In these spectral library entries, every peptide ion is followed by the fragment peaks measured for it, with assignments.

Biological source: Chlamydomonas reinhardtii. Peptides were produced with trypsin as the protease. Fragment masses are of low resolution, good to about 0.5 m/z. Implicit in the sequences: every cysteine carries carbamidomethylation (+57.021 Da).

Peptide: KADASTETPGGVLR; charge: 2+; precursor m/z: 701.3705
249.0	6	?
267.1	4	?
380.2	7	?
398.2	12	?
503.0	3	?
557.4	12	b(6)-NH3
568.2	5	?
596.1	3	?
598.4	18	y(6)
599.4	6	y(6) iso1
600.4	17	?
601.4	10	?
602.4	4	?
608.5	6	?
612.6	8	?
613.7	4	?
626.8	19	?
637.2	3	?
641.2	4	?
650.4	4	?
655.5	9	?
656.8	5	?
660.2	4	?
668.5	4	?
675.1	7	?
679.5	5	?
681.5	5	y(7)-H2O
683.6	24	?
685.6	5	?
688.9	4	?
690.3	4	?
692.3	33	prec-H2O 2+
692.9	100	?
750.2	3	?
751.0	27	?
751.9	5	?
804.5	7	b(8)
810.5	3	y(8)-H2O
816.6	3	?
828.5	8	y(8)
829.4	4	y(8) iso1
884.9	3	?
916.4	3	?
925.6	3	?
929.5	11	y(9)
930.5	4	?
939.6	8	?
976.5	7	?
982.5	3	?
987.1	3	?
988.3	4	?
1004.5	28	?
1005.5	17	?
1006.4	3	?
1016.6	14	y(10)
1017.7	5	y(10) iso1
1087.7	10	y(11)
1088.7	4	y(11) iso1
1135.6	7	?
1136.6	4	?
1202.7	8	y(12)
1203.7	5	y(12) iso1
1273.8	7	y(13)
1274.8	4	y(13) iso1
How sure: firm

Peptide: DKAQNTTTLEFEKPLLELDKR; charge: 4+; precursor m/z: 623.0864
226.1	10	b(2)-H2O
266.3	7	y(4) 2+
303.2	28	y(2)
371.2	10	?
404.4	7	?
412.9	13	?
421.9	18	?
463.5	21	y(11) 3+
469.4	11	?
492.4	7	y(8) 2+
500.5	19	?
506.4	7	y(12) 3+
531.5	15	y(4)
544.2	34	y(13) 3+
556.7	21	?
577.9	28	y(14) 3+
590.1	8	?
594.6	43	?
595.2	12	?
596.0	36	?
597.1	12	?
604.6	77	?
605.4	74	?
607.8	23	?
610.1	14	?
612.0	21	?
613.7	83	?
614.5	84	?
645.3	7	y(16) 3+
660.4	15	y(5)
683.2	12	y(17) 3+
694.6	100	y(11) 2+
695.5	13	?
720.1	24	?
725.5	7	?
726.3	12	?
737.8	10	?
741.4	7	b(7)-H2O
743.7	8	?
749.4	21	?
750.2	79	?
758.9	65	y(12) 2+
759.6	71	?
815.7	57	y(13) 2+
816.6	20	?
842.5	13	b(8)-H2O
843.5	8	b(8)-H2O iso1
857.6	8	?
858.9	9	b(15) 2+
859.6	7	?
860.5	17	b(8)
866.2	63	y(14) 2+
867.0	20	?
916.7	23	y(15) 2+
917.6	9	?
967.3	9	y(16) 2+
973.5	9	b(9)
980.2	9	b(17) 2+
983.6	16	y(8)
1024.4	17	y(17) 2+
1025.2	7	?
1094.4	20	b(19) 2+
1095.1	8	?
1102.6	7	b(10)
How sure: firm

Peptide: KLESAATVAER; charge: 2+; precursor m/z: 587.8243
197.1	7	?
242.1	10	b(2)
353.2	9	b(3)-H2O
371.1	7	b(3)
375.1	11	y(3)
419.8	9	?
452.8	8	?
453.9	6	?
458.2	7	b(4)
459.0	6	?
471.3	8	?
474.5	12	?
481.2	7	?
502.9	10	?
508.5	8	?
523.3	16	?
524.2	9	?
529.3	16	b(5)
531.0	10	?
535.3	7	?
538.1	12	?
539.0	14	?
543.1	6	?
545.0	8	?
547.7	8	?
550.7	12	?
552.8	8	?
555.5	19	?
556.5	8	?
558.3	8	y(5)-NH3
561.0	7	?
563.8	10	?
565.5	20	?
566.5	8	?
568.4	13	?
569.5	22	?
570.3	21	?
571.3	8	?
572.5	17	?
575.3	42	y(5)
576.5	30	?
577.6	17	?
578.6	58	prec-H2O 2+
579.4	100	?
581.0	11	?
600.3	9	b(6)
614.3	8	?
636.6	8	?
646.3	35	y(6)
647.3	16	y(6) iso1
701.6	6	?
717.3	20	y(7)
718.3	8	y(7) iso1
730.4	6	?
754.5	8	?
804.3	53	y(8)
805.4	17	y(8) iso1
898.6	6	?
915.5	9	?
933.5	75	y(9)
934.5	39	y(9) iso1
1000.6	9	b(10)
1046.5	56	y(10)
1047.5	35	y(10) iso1
How sure: firm